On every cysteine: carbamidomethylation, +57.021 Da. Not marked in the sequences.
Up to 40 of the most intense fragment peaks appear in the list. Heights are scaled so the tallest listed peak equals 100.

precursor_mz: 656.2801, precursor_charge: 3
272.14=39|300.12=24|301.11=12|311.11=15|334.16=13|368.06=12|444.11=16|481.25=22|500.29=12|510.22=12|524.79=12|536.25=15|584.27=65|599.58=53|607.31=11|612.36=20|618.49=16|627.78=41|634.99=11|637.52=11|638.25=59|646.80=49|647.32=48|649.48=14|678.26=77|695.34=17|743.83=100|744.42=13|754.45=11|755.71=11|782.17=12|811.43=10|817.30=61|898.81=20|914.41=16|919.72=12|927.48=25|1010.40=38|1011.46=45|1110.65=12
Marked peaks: 272.14 -> y2 +PR, 754.45 -> y6, 914.41 -> y7 +C, 584.27 -> y10^2 +PGV, 627.78 -> y11^2 +S, 743.83 -> y13^2 +MT, 817.30 -> y14^2 +M(ox), 898.81 -> y15^2 +Y, 599.58 -> y15^3, 927.48 -> y16^2 +G, 334.16 -> b3 +LGY, 481.25 -> b4 +M(ox), 612.36 -> b5 +M, 607.31 -> b11^2, 695.34 -> b6-H2O, 678.26 -> y12^2 or b12-H2O^2
Candidates:
* LGYM(ox)MTSPGVCCGQHPR (0.98)
Modifications: oxidation on M4 | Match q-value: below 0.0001 | Organism: Prymnesium parvum | Measured neutral mass: 1965.818 Da | Order not shown by the fragments: P8-V10, C12-H15, P16-R17

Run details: The biological source of the sample is Prymnesium parvum. The digestion used trypsin. Precursors were fragmented using CID; instrument: Orbitrap Fusion. Fragment m/z values are accurate only to about 0.5.